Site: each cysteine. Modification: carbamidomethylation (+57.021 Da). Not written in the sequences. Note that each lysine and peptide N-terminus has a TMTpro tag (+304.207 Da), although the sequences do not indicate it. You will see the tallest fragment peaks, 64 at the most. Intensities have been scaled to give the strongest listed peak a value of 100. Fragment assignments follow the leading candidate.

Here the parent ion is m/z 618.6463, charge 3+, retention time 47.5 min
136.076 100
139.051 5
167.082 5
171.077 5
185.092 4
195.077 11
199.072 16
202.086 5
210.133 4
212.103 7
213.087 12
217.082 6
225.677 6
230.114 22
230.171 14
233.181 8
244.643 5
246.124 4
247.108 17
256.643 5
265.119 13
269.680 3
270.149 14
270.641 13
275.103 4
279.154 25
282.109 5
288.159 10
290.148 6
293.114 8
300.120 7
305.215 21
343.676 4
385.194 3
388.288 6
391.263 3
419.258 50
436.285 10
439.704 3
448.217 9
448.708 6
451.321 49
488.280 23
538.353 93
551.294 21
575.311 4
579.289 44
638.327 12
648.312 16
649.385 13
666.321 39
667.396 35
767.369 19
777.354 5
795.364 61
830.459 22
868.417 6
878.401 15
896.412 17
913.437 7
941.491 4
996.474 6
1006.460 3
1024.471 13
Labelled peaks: y1 +K (451.321), y2 +S (538.353), y2++ (269.680), y3 +E (667.396), y4 +Y (830.459), y8++ (638.327), b1 +N (419.258), b2 +C (579.289), b3 +S (666.321), b4 +E (795.364), b5 +T (896.412), b6 +Q (1024.471), y3-H2O (649.385), y5-NH3 (941.491), b3-H2O (648.312), b4-H2O (777.354), b5-H2O (878.401), b6-H2O (1006.460), a1 (391.263), a2 (551.294), a4 (767.369), a5 (868.417), a6 (996.474), SE-H2O internal (199.072), TQ-H2O internal (212.103), SE internal (217.082), TQ internal (230.114), YE-CO internal (265.119), YE-H2O internal (275.103), YE internal (293.114), Y immonium (136.076), tag ion (305.215)
Putative peptide: NCSETQYESK [very strong, 99%]
Calculated mass: 1852.9122 Da
Mass error: +2.6 ppm
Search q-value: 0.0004
Protein match: 14-3-3 protein gamma (Ywhag, P61983)
Location: 111-120
Precursor neutral mass: 1852.917 Da
Residues whose order the peaks leave open: none

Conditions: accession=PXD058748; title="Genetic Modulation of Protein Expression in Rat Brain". The sample was sourced from Rattus norvegicus. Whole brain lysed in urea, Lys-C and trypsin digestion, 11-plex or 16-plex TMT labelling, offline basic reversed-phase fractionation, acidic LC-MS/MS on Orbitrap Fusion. Experimental condition: material: whole brain. The digesting enzyme was trypsin. MS instrument: Orbitrap Fusion | fragmentation: HCD.